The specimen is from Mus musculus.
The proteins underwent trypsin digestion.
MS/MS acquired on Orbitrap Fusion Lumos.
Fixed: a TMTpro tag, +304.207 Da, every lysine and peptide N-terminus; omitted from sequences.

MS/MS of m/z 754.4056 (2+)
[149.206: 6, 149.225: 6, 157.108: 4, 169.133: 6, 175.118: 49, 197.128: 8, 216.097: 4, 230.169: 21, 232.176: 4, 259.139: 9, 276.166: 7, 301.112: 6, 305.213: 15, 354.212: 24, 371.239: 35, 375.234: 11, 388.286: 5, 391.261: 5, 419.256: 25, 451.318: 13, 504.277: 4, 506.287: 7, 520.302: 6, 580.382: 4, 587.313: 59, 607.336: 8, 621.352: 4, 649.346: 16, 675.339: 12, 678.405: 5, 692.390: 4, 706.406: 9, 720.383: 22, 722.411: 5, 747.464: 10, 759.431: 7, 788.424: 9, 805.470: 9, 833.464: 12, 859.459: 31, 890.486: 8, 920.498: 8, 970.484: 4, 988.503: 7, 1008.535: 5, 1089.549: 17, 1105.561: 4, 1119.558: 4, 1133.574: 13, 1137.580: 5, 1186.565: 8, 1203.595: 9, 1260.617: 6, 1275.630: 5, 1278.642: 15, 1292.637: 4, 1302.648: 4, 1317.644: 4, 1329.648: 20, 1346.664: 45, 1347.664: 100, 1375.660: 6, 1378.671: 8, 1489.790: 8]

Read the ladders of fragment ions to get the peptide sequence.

With m/z 754.4056 and charge 2+, the precursor has a neutral mass of 1506.797 Da.

y series, C-terminal end first, starting from the mass of water plus a proton (19.018):
y1 175.118: +156.100 = R
y2 276.166: +101.048 = T
y3 375.234: +99.068 = V
y4 504.277: +129.043 = E
y6 675.339: +171.062 = tentatively G + N, order unknown
y7 788.424: +113.085 = L/I
y8 859.459: +71.035 = A
y9 988.503: +129.044 = E
y10 1089.549: +101.046 = T
The whole peptide (MH+) lies 418.25 above the last y ion, matching N with the terminal +304.21

In the b series, reading runs from the N-terminus and begins at a proton (1.007):
b1 419.256: +418.249 = N with the terminal +304.21
b2 520.302: +101.046 = T
b3 649.346: +129.044 = E
b4 720.383: +71.037 = A
b5 833.464: +113.081 = L/I
b6 890.486: +57.022 = G
b8 1133.574: +243.088 = tentatively D + Q, or E + N, or G + W, order unknown
From the final b ion to the full peptide (MH+, water subtracted): 356.22 = a stretch of undetermined residues

From b 890.486, y 504.277 and the neutral mass: 114.05 = N

Calculated mass 1506.796 Da; matched peptide NTEAIGNEVTR. Note that the steps do not separate L from I.

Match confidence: 99%
Identified fragments:
* 175.118 = y1
* 276.166 = y2
* 375.234 = y3
* 504.277 = y4
* 675.339 = y6
* 788.424 = y7
* 859.459 = y8
* 988.503 = y9
* 1089.549 = y10
* 419.256 = b1
* 520.302 = b2
* 649.346 = b3
* 720.383 = b4
* 833.464 = b5
* 890.486 = b6
* 1133.574 = b8
* 157.108 = y1-H2O
* 259.139 = y2-NH3
* 970.484 = y9-H2O
* 391.261 = a1
* 621.352 = a3
* 692.390 = a4
* 805.470 = a5
* 301.112 = int GNE
* 305.213 = tag ion